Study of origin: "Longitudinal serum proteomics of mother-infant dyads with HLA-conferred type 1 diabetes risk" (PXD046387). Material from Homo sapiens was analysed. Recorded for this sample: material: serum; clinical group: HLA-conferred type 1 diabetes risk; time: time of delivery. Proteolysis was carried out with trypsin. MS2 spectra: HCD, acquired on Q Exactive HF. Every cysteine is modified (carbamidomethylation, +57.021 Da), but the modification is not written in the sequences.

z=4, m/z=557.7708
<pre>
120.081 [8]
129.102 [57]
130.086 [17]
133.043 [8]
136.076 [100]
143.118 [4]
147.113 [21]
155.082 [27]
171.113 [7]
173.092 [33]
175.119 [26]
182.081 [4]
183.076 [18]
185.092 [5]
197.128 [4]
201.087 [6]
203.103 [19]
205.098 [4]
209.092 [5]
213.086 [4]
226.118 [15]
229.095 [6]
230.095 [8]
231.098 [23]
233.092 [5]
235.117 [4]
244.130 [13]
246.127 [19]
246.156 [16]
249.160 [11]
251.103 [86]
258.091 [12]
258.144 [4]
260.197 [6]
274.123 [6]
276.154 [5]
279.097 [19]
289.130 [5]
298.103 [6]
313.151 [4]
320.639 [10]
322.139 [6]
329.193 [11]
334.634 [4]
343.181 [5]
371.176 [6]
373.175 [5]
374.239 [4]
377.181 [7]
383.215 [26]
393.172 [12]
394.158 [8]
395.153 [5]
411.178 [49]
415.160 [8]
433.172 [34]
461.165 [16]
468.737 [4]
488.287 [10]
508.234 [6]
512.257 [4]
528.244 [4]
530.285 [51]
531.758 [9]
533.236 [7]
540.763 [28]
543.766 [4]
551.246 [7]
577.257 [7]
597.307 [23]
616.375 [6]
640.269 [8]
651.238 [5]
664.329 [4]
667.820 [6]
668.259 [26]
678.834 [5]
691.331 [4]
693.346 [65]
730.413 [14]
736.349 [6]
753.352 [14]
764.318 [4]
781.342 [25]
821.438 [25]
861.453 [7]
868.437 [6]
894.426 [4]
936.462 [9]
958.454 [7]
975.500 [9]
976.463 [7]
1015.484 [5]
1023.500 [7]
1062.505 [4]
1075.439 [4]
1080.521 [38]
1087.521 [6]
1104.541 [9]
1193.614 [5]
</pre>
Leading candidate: CIHPCIITEENMNKNNIK (0.99)
PTMs: only the fixed ones
Explained intensity: 26%
Cleavages seen: 15 of 17
Taxon: Homo sapiens
Residues whose order the peaks leave open: C1-I2, T8-E9
Fragment assignments:
| m/z | ion |
|---|---|
| 129.102 | y(1)-H2O |
| 130.086 | y(1)-NH3 |
| 133.043 | a(1) |
| 147.113 | y(1) |
| 246.127 | a(2) |
| 260.197 | y(2) |
| 274.123 | b(2) |
| 334.634 | b(5)++ |
| 371.176 | internal PCI |
| 374.239 | y(3) |
| 393.172 | b(3)-H2O |
| 411.178 | b(3) |
| 488.287 | y(4) |
| 508.234 | b(4) |
| 543.766 | y(9)-H2O++ |
| 616.375 | y(5) |
| 640.269 | a(5) |
| 667.820 | y(11)++ |
| 668.259 | b(5) |
| 730.413 | y(6) |
| 753.352 | a(6) |
| 781.342 | b(6) |
| 861.453 | y(7) |
| 894.426 | b(7) |
| 975.500 | y(8) |
| 1087.521 | y(9)-NH3 |
| 1104.541 | y(9) |